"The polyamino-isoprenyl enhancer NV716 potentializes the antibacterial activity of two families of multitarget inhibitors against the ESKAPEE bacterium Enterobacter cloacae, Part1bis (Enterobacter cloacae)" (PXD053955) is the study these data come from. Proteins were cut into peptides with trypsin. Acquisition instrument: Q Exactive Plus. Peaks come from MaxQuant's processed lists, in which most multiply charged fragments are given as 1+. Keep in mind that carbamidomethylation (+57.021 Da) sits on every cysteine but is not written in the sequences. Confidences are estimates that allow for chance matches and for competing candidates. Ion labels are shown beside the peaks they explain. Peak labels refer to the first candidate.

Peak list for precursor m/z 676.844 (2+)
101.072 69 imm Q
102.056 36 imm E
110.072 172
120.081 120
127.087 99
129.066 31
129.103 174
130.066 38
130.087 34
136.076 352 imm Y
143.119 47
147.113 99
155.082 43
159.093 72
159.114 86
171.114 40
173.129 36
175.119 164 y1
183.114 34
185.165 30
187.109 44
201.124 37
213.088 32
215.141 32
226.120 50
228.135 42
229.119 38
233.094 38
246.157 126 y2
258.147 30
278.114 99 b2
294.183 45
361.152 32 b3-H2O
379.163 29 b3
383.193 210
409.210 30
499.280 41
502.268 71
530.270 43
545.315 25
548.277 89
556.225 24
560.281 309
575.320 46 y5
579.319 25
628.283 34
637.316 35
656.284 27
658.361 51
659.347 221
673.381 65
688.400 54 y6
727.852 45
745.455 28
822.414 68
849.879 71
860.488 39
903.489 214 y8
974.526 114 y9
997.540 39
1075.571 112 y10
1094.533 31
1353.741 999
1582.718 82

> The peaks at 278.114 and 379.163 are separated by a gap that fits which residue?
Observed 101.049, residue mass 101.048, matched to threonine (T).

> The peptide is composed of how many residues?
12 amino acid residues.

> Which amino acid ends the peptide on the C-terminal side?
The residue is arginine (R).

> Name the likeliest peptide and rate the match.
1. YNTASQLESIAR (high, 99%)

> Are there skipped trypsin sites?
There are none.

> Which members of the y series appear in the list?
y1, y2, y5, y6, y8, y9 and y10.

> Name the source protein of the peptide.
Phosphodiesterase (WP5S18C02_46800, A0A6S5JYQ3), residues 40 to 51; number of other genes with the same peptide: 7.